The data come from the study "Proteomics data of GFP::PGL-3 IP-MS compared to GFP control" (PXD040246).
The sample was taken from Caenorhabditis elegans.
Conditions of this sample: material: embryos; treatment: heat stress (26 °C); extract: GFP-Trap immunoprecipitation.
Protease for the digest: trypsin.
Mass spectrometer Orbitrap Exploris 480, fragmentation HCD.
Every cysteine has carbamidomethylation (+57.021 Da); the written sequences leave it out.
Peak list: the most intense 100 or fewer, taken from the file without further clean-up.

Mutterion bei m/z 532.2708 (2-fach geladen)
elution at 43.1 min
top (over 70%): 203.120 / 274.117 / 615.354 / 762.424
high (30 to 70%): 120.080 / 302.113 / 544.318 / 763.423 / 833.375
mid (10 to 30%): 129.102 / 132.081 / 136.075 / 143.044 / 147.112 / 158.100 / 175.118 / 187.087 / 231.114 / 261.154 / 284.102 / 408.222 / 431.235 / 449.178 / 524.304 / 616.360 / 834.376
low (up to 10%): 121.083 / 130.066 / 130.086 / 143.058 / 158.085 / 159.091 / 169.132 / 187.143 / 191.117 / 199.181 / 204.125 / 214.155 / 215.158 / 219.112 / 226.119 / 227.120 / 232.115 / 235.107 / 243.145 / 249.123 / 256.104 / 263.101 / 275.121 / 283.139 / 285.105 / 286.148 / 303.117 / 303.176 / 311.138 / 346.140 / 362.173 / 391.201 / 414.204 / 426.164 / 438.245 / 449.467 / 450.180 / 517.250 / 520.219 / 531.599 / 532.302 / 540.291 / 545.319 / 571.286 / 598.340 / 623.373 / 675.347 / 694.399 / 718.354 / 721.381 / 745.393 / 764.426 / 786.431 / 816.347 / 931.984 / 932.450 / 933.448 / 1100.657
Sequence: DWFAIQQR (confidence 99%)
Calculated mass: 1062.5247 Da | Precursor error: +2.2 ppm | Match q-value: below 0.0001 | Residues whose order the peaks leave open: D1-W2
Peak identities: {"120.080": "Imm-F", "121.083": "Imm-F isotope", "159.091": "Imm-W", "175.118": "y1", "191.117": "int(FA-CO)", "219.112": "int(FA)", "274.117": "a2", "275.121": "a2 isotope", "284.102": "b2-H2O", "285.105": "b2-H2O isotope", "286.148": "y2-NH3", "302.113": "b2", "303.117": "b2 isotope", "303.176": "y2", "414.204": "y3-NH3", "431.235": "y3", "449.178": "b3", "450.180": "b3 isotope", "520.219": "b4", "544.318": "y4", "545.319": "y4 isotope", "615.354": "y5", "616.360": "y5 isotope", "745.393": "y6-NH3", "762.424": "y6", "763.423": "y6 isotope", "764.426": "y6 2nd isotope"}